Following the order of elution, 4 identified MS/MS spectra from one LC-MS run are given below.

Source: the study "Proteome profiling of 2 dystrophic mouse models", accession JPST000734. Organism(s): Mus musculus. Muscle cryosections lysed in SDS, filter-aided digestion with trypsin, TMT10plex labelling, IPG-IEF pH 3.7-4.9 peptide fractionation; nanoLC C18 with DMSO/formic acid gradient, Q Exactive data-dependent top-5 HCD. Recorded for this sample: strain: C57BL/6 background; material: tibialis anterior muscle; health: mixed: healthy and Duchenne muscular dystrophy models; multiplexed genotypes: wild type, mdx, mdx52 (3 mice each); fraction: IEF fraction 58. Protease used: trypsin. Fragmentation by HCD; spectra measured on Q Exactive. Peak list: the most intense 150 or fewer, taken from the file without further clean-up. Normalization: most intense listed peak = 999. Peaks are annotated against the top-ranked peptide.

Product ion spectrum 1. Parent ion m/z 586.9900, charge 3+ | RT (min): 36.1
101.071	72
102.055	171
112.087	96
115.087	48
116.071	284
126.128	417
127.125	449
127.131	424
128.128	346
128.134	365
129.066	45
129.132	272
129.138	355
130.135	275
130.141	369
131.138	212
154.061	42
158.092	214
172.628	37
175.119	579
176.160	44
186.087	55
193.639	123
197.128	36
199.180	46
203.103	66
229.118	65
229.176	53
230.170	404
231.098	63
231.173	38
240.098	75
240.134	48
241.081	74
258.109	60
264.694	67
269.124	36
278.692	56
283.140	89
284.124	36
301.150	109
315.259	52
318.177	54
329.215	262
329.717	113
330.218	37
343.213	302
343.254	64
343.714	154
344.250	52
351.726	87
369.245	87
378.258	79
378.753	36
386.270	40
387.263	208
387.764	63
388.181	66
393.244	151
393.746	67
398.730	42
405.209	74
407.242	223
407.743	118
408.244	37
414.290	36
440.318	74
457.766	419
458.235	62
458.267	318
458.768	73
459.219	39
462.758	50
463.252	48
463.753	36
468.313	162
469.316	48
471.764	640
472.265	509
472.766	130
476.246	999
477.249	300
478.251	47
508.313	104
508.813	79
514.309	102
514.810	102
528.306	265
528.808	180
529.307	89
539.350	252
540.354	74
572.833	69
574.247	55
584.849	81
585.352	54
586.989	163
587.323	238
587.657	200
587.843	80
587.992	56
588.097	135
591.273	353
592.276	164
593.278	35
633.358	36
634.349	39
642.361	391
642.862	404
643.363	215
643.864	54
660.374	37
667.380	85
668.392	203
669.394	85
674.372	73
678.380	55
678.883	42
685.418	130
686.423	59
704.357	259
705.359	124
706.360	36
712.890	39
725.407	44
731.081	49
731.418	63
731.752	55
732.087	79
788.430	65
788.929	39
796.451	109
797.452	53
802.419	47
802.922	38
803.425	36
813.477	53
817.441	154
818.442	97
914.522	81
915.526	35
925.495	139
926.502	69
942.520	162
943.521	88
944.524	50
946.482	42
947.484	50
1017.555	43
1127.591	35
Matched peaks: Imm-Q (101.071) | Imm-E (102.055) | Imm-R-NH3 (112.087) | tag reporter (126.128) | tag reporter (127.125) | tag reporter (127.131) | tag reporter (128.128) | tag reporter (128.134) | tag reporter (129.132) | tag reporter (129.138) | tag reporter (130.135) | tag reporter (130.141) | tag reporter (131.138) | y1-NH3 (158.092) | y1 (175.119) | b1 2+ (193.639) | internal SE[Methyl]-CO (203.103) | internal LD (229.118) | intact tag (230.170) | internal SE[Methyl] (231.098) | intact tag M+1 (231.173) | internal EQ-H2O (240.098) | internal EQ (258.109) | b3 2+ (278.692) | y2-NH3 (301.150) | y2 (318.177) | b4 2+ (343.213) | b4 2+ M+1 (343.714) | b1 (386.270) | y3-NH3 (388.181) | b5-NH3 2+ (398.730) | y3 (405.209) | b5 2+ (407.242) | b5 2+ M+1 (407.743) | b5 2+ M+2 (408.244) | y4-H2O (458.235) | y4-NH3 (459.219) | b6-H2O 2+ (462.758) | b6-NH3 2+ (463.252) | b6-NH3 2+ M+1 (463.753) | b2-NH3 (468.313) | b2-NH3 M+1 (469.316) | b6 2+ (471.764) | b6 2+ M+1 (472.265) | b6 2+ M+2 (472.766) | y4 (476.246) | y4 M+1 (477.249) | y4 M+2 (478.251) | b7 2+ (528.306) | b7 2+ M+1 (528.808) | b7 2+ M+2 (529.307) | b3-NH3 (539.350) | b3-NH3 M+1 (540.354) | y5-NH3 (574.247) | b8 2+ (584.849) | b8 2+ M+1 (585.352) | parent 3+ (586.989) | parent 3+ M+1 (587.323) | parent 3+ M+2 (587.657) | parent 3+ M+3 (587.992) | y5 (591.273) | y5 M+1 (592.276) | y5 M+2 (593.278) | b9-H2O 2+ (633.358) | b9 2+ (642.361) | b9 2+ M+1 (642.862) | b9 2+ M+2 (643.363) | b9 2+ M+3 (643.864) | b4-NH3 (668.392) | b4-NH3 M+1 (669.394) | b4 (685.418) | b4 M+1 (686.423) | y6 (704.357) | y6 M+1 (705.359) | y6 M+2 (706.360) | b5-NH3 (796.451) | b5-NH3 M+1 (797.452) | b5 (813.477) | y7 (817.441) | y7 M+1 (818.442) | a6 (914.522) | a6 M+1 (915.526) | b6-NH3 (925.495) | b6-NH3 M+1 (926.502) | b6 (942.520) | b6 M+1 (943.521) | b6 M+2 (944.524) | y8 (946.482) | y8 M+1 (947.484)
Top hit: [TMT6plex]-RVAEQELLDASE[Methyl]R
Probability: 90%

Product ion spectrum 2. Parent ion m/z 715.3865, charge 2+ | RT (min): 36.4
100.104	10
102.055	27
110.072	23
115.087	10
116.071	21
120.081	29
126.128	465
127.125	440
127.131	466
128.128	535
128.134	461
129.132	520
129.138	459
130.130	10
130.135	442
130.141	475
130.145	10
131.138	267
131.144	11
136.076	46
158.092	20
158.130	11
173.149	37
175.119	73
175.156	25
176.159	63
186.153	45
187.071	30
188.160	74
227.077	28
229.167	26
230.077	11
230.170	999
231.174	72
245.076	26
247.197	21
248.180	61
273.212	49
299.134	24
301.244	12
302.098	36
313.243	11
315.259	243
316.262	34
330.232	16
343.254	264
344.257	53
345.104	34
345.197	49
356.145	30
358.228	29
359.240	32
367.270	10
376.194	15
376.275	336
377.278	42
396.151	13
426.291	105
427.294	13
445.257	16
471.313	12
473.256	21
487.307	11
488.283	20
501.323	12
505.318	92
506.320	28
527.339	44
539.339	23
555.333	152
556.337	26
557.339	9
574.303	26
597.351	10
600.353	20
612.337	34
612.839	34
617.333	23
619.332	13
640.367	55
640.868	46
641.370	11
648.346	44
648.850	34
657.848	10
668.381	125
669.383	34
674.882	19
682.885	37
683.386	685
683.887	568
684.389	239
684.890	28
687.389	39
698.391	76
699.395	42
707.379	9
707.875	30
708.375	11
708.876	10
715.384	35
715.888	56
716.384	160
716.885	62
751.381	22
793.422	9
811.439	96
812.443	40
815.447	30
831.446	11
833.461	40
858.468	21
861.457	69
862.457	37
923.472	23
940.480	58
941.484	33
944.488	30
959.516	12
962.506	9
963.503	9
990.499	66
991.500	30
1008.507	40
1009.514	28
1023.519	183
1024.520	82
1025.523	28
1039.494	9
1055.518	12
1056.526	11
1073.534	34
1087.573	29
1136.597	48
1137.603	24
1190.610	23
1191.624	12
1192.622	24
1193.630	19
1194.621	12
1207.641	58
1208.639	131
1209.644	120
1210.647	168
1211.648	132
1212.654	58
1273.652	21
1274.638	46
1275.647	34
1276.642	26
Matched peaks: Imm-E (102.055) | tag reporter (126.128) | tag reporter (127.125) | tag reporter (127.131) | tag reporter (128.128) | tag reporter (128.134) | tag reporter (129.132) | tag reporter (129.138) | tag reporter (130.130) | tag reporter (130.135) | tag reporter (130.141) | tag reporter (130.145) | tag reporter (131.138) | tag reporter (131.144) | Imm-Y (136.076) | intact tag (230.170) | intact tag M+1 (231.174) | a1 (315.259) | a1 M+1 (316.262) | b1 (343.254) | b1 M+1 (344.257) | y1 (376.275) | y1 M+1 (377.278) | b2-CH4SO (426.291) | b2-CH4SO M+1 (427.294) | y2-H2O (487.307) | y2 (505.318) | y2 M+1 (506.320) | b3-CH4SO (555.333) | b3-CH4SO M+1 (556.337) | b3-CH4SO M+2 (557.339) | b3 (619.332) | y3 (668.381) | y3 M+1 (669.383) | parent-CH4SO 2+ (683.386) | parent-CH4SO 2+ M+1 (683.887) | parent-CH4SO 2+ M+2 (684.389) | parent-CH4SO 2+ M+3 (684.890) | b4-CH4SO (698.391) | b4-CH4SO M+1 (699.395) | parent 2+ (715.384) | parent 2+ M+1 (715.888) | y4-H2O (793.422) | y4 (811.439) | y4 M+1 (812.443) | b5-CH4SO (861.457) | b5-CH4SO M+1 (862.457) | y5 (940.480) | y5 M+1 (941.484) | b6-CH4SO (990.499) | b6-CH4SO M+1 (991.500) | y6-CH4SO (1023.519) | y6-CH4SO M+1 (1024.520) | y6-CH4SO M+2 (1025.523)
Top hit: [TMT6plex]-LM[Oxidation]EE[Methyl]YEK[TMT6plex]
Probability: 90%

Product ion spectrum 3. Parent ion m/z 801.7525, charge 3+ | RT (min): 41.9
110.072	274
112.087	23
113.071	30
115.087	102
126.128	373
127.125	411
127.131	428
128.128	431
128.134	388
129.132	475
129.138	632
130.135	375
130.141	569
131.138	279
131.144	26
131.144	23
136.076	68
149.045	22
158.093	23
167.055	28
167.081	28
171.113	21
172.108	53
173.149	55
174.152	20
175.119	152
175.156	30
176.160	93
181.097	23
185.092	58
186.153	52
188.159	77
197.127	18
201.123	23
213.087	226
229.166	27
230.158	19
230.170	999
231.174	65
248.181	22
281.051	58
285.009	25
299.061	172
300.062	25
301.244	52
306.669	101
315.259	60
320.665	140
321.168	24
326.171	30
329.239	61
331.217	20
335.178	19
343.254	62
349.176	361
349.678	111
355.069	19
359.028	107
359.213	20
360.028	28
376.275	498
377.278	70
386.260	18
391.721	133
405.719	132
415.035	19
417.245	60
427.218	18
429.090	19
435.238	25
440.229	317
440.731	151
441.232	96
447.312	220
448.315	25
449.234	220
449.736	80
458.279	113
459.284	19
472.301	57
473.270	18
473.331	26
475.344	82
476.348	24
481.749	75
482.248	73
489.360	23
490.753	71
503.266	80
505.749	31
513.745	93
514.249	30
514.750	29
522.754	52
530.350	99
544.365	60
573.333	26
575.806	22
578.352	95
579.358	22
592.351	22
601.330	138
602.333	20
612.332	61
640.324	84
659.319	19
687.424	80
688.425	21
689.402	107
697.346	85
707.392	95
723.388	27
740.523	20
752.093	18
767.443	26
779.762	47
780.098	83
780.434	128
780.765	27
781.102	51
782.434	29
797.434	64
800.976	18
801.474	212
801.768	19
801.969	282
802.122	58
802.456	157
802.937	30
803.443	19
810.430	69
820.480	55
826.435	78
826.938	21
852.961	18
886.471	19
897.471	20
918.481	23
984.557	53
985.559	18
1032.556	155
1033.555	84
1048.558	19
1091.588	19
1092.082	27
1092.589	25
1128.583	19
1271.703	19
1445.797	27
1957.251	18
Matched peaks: Imm-H (110.072) | Imm-R-NH3 (112.087) | tag reporter (126.128) | tag reporter (127.125) | tag reporter (127.131) | tag reporter (128.128) | tag reporter (128.134) | tag reporter (129.132) | tag reporter (129.138) | tag reporter (130.135) | tag reporter (130.141) | tag reporter (131.138) | tag reporter (131.144) | tag reporter (131.144) | intact tag (230.170) | intact tag M+1 (231.174) | b4 2+ (320.665) | b4 2+ M+1 (321.168) | internal PDI (326.171) | a1 (331.217) | b5 2+ (349.176) | b5 2+ M+1 (349.678) | b1 (359.213) | y1 (376.275) | y1 M+1 (377.278) | b6 2+ (405.719) | b7-H2O 2+ (440.229) | b7-H2O 2+ M+1 (440.731) | b7-H2O 2+ M+2 (441.232) | y2 (447.312) | y2 M+1 (448.315) | b7 2+ (449.234) | b7 2+ M+1 (449.736) | b3 (503.266) | b8-H2O 2+ (513.745) | b8-H2O 2+ M+1 (514.249) | b8-H2O 2+ M+2 (514.750) | b8 2+ (522.754) | y3 (578.352) | y3 M+1 (579.358) | a4 (612.332) | b4 (640.324) | b5 (697.346) | y4 (707.392) | a6 (782.434) | b6 (810.430) | y5 (820.480) | y6-NH3 (918.481) | y7 (1032.556) | y7 M+1 (1033.555)
Top hit: [TMT6plex]-EGSHGLSM[Oxidation]LGRPDIEMAK[TMT6plex] picked at isotope +1
Probability: 90%

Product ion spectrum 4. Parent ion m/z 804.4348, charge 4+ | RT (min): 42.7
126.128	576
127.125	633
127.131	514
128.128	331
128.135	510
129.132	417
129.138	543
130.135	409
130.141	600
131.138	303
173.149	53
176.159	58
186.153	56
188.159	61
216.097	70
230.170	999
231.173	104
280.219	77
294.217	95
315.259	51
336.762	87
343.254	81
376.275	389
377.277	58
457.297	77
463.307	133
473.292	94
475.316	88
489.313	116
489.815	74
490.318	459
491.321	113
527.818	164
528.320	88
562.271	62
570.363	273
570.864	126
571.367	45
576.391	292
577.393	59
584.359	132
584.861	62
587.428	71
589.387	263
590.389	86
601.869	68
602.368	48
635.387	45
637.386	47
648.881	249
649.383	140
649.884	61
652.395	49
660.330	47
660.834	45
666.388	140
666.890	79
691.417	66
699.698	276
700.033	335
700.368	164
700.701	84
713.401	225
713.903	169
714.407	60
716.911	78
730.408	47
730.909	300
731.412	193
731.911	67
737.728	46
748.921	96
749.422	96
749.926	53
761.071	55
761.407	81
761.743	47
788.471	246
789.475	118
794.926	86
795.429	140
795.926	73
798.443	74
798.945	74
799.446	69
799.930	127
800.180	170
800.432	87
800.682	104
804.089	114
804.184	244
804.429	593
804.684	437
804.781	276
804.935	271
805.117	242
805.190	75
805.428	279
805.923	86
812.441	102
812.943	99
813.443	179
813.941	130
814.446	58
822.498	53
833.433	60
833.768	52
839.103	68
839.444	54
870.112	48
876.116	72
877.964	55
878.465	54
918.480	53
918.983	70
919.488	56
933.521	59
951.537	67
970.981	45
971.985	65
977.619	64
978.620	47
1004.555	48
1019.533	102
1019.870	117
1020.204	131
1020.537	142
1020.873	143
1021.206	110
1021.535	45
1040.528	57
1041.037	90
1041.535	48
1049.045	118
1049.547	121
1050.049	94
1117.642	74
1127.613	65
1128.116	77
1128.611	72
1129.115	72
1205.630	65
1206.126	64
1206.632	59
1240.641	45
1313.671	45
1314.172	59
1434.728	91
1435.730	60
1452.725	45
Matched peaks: tag reporter (126.128) | tag reporter (127.125) | tag reporter (127.131) | tag reporter (128.128) | tag reporter (128.135) | tag reporter (129.132) | tag reporter (129.138) | tag reporter (130.135) | tag reporter (130.141) | tag reporter (131.138) | intact tag (230.170) | intact tag M+1 (231.173) | b1 2+ (294.217) | y1 (376.275) | y1 M+1 (377.277) | y2-NH3 (473.292) | y2 (490.318) | y2 M+1 (491.321) | b1 (587.428) | y3 (589.387) | y3 M+1 (590.389) | y11 2+ (730.408) | y11 2+ M+1 (730.909) | y11 2+ M+2 (731.412) | y11 2+ M+3 (731.911) | y12 2+ (794.926) | y12 2+ M+1 (795.429) | y12 2+ M+2 (795.926) | b10 2+ (812.441) | b10 2+ M+1 (812.943) | b10 2+ M+2 (813.443) | b10 2+ M+3 (813.941) | y6 (933.521) | y7 (1004.555) | y8 (1117.642)
Top hit: [TMT6plex]-K[TMT6plex]AQHELEEAEERADIAESQVNK[TMT6plex] picked at isotope +3
Probability: 90%